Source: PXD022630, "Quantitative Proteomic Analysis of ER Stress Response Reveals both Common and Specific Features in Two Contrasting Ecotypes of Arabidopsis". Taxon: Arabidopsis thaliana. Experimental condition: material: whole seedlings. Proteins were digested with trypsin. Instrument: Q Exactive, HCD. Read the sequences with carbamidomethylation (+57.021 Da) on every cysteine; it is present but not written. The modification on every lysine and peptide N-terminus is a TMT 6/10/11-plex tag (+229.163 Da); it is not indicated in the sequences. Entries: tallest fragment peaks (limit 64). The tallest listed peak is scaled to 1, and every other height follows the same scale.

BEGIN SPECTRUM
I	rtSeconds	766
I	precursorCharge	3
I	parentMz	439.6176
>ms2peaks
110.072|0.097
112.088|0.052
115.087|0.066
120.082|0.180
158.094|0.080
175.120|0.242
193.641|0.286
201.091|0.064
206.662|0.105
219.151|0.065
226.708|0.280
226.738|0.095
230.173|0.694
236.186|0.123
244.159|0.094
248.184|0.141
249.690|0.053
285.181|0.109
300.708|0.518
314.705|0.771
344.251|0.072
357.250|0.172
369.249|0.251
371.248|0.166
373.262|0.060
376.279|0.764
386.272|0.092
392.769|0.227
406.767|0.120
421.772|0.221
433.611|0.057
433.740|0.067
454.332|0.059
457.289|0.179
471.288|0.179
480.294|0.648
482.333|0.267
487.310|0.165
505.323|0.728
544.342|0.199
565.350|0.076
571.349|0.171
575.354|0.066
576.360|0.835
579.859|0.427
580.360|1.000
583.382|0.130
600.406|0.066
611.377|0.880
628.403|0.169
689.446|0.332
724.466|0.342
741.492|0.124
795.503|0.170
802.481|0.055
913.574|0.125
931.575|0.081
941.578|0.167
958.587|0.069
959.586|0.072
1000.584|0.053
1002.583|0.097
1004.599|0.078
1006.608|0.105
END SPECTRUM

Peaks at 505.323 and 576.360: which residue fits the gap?
Gap of 71.037 observed, consistent with residue mass 71.037 for alanine (A).

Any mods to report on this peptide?
No modification to report.

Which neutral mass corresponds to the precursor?
Result 1315.831 Da; calc: (m/z − 1.00728) × 3.

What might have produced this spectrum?
* RLELAEK, high

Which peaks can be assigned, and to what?
611.377 b3-NH3+
576.360 y3+
314.705 b3++
376.279 y1+
505.323 y2+
230.173 whole tag
724.466 b4-NH3+
689.446 y4+
193.641 b1++
482.333 b2-NH3+
457.289 y6-H2O++
471.288 b6++
795.503 b5-NH3+
628.403 b3+
941.578 b6+
371.248 b4++
487.310 y2-H2O+
913.574 a6+
741.492 b4+
406.767 b5++
244.159 y2-H2O++
386.272 b1+
931.575 y6+
600.406 a3+
201.091 int(AE)
433.611 parent-H2O+++
112.088 imm(R-NH3)